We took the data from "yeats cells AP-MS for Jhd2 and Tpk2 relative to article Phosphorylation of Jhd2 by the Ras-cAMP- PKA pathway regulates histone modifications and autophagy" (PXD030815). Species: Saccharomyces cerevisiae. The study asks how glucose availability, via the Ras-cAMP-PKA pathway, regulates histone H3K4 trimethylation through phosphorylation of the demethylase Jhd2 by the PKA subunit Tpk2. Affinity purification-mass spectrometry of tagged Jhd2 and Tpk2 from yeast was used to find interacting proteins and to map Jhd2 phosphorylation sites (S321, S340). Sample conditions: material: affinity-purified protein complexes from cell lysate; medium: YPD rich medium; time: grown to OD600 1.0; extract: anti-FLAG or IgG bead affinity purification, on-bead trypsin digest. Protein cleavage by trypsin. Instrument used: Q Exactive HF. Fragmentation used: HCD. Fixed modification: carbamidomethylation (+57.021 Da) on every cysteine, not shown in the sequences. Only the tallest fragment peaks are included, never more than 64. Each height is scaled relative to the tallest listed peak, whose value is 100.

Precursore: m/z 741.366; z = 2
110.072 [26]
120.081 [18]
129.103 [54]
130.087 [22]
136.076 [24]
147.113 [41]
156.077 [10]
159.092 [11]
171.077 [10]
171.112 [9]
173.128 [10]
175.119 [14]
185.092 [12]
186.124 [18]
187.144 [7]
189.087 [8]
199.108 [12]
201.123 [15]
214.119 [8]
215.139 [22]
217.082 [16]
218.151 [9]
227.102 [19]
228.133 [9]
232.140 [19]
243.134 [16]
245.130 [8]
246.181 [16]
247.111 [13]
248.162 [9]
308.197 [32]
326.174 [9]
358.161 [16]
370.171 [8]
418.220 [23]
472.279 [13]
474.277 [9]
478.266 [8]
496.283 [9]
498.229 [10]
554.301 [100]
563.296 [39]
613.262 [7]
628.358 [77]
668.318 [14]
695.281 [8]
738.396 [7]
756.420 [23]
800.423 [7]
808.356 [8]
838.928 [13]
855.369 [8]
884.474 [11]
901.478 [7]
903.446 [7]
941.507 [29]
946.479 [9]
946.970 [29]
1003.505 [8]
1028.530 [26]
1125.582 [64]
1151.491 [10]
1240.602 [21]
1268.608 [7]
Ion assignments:
mz,ion
147.113,y1 +K
218.151,y2 +A
1268.608,y11
214.119,b2 +NV
695.281,b6
808.356,b7 +L
1151.491,b10 +VED
668.318,b12++ +LA
129.103,y1-H2O
130.087,y1-NH3
201.123,y2-NH3
884.474,y8-NH3
186.124,a2
110.072,imm(H)
Best hit: NVDDHNLVEDLAK (confidence 99%)
Elemental formula: C62H100N18O24; Calculated monoisotopic mass: 1480.7158 Da; Share of listed intensity explained: 21%; Bonds covered: 6 of 12; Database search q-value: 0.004; From protein: Broad-range acid phosphatase DET1 (DET1, Q99288); Protein positions: 74-86; Observed mass: 1480.717 Da; Stretches of unproven order: N1-V2, D3-N6, V8-D10